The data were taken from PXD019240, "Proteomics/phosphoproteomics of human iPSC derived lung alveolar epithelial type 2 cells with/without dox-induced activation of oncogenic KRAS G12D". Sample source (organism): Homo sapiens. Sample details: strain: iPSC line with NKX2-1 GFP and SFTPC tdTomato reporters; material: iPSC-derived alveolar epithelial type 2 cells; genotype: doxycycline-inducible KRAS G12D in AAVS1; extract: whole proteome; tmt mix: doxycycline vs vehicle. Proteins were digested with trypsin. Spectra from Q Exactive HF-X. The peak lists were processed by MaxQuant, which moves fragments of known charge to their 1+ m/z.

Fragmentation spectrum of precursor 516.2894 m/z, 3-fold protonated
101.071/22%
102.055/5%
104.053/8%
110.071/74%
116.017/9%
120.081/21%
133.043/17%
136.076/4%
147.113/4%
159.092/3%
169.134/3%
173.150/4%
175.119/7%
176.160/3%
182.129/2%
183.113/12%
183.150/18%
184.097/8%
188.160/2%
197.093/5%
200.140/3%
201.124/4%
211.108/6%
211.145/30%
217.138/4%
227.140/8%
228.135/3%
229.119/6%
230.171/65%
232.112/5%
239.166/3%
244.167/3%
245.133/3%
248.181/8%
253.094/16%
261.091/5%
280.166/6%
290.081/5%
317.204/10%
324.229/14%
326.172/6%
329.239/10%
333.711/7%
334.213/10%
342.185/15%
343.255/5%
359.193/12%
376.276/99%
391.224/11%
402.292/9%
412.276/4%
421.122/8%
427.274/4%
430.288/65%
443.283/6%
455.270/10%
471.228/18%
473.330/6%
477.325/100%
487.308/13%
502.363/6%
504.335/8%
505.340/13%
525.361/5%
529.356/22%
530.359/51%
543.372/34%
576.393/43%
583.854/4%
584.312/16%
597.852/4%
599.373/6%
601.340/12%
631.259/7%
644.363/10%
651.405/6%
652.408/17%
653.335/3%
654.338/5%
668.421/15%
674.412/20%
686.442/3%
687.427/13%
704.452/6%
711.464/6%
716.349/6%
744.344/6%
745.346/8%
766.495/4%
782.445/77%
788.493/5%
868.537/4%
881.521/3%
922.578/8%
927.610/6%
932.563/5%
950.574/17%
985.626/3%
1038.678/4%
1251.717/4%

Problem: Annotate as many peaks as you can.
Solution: y(1) +K(tmt) (376.28); y(2) +T (477.33); y(2)^2+ (239.17); y(3) +V (576.39); y(4) +Q (704.45); b(2) +LP (211.15); b(3) +L (324.23); b(4) +M (455.27); b(5) +E (584.31); b(6) +C(cam) (744.34); y(4)-H2O (686.44); y(4)-NH3 (687.43); a(2) (183.15); a(4) (427.27); a(6) (716.35); internal PLM (342.19); internal MEC(cam) (421.12); internal PLME (471.23); internal PLMEC(cam) (631.26); Q immonium (101.07); E immonium (102.06); M immonium (104.05); C(cam) immonium (133.04); intact tag (230.17)

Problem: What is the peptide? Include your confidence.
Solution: LPLMEC(cam)VQVTK(tmt) (confident)

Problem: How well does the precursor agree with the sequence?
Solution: Expected m/z 516.2893; deviation +0.1 ppm.

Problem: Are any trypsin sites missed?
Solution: The peptide contains none.

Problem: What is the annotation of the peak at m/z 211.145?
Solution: m/z 211.145 is assigned as b(2), that is, the first 2 residues (LP), charge 1+.

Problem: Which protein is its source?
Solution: ATP-dependent 6-phosphofructokinase, muscle type (PFKM, P08237), residues 346 to 356.